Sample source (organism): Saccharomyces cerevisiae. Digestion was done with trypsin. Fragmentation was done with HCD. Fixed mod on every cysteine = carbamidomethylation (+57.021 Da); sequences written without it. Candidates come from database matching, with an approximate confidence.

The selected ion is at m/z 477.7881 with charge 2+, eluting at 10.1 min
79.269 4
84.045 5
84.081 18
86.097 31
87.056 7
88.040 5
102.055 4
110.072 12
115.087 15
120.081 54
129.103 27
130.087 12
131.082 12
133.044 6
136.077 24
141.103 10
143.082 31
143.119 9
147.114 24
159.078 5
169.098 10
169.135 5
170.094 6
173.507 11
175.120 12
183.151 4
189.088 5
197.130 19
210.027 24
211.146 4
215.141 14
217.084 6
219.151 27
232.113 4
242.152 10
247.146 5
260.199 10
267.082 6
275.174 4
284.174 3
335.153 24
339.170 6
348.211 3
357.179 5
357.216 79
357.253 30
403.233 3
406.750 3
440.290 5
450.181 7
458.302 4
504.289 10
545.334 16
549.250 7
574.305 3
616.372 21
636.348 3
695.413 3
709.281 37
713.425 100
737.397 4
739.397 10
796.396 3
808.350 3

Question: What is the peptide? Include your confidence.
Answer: AAVPASTPLK
How sure: very strong, 99%

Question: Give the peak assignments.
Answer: 84.08 [K-NH3 immonium], 86.10 [L/I immonium], 115.09 [a2], 129.10 [y1-H2O], 130.09 [y1-NH3], 131.08 [internal-AS-CO], 141.10 [internal-PA-CO], 143.08 [b2], 147.11 [y1], 159.08 [internal-AS], 169.10 [internal-PA], 169.14 [internal-VP-CO], 183.15 [internal-PL-CO], 189.09 [internal-ST], 197.13 [internal-VP], 211.15 [internal-PL], 242.15 [b3], 260.20 [y2], 348.21 [y7-H2O^2], 357.18 [internal-PAST], 357.22 [y7^2], 357.25 [y3], 406.75 [y8^2], 440.29 [y4-H2O], 458.30 [y4], 545.33 [y5], 616.37 [y6], 695.41 [y7-H2O], 713.43 [y7]

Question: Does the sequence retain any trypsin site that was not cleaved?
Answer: No site was missed.